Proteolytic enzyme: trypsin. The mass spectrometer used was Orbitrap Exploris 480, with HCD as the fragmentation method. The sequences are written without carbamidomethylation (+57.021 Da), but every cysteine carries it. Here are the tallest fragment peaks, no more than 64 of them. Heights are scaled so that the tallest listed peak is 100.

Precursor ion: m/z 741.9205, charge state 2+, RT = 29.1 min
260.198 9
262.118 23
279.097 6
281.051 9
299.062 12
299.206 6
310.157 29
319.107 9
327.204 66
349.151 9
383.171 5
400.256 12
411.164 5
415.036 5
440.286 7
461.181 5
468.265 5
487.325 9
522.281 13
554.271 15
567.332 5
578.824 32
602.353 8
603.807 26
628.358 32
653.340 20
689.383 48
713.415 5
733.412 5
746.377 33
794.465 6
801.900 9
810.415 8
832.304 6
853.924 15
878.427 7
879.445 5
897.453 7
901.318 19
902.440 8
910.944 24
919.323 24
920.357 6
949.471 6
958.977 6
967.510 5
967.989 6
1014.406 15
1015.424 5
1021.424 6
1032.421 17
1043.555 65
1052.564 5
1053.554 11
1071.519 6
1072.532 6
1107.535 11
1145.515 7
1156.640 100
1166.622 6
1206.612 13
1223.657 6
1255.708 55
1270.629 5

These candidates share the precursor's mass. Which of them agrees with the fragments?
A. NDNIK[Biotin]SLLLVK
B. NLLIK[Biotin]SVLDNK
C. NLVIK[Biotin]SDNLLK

C, which is NLVIK[Biotin]SDNLLK.

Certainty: 0.90
Ion assignments: 260.198: y2, 487.325: y4, 602.353: y5, 689.383: y6, 1043.555: y7, 522.281: y7++, 1156.640: y8, 578.824: y8++, 1255.708: y9, 628.358: y9++, 327.204: b3, 440.286: b4, 794.465: b5, 1223.657: b9, 1206.612: b9-NH3, 603.807: b9-NH3++, 299.206: a3, 733.412: precursor-NH3++, 468.265: internal IK[Biotin], 567.332: internal VIK[Biotin]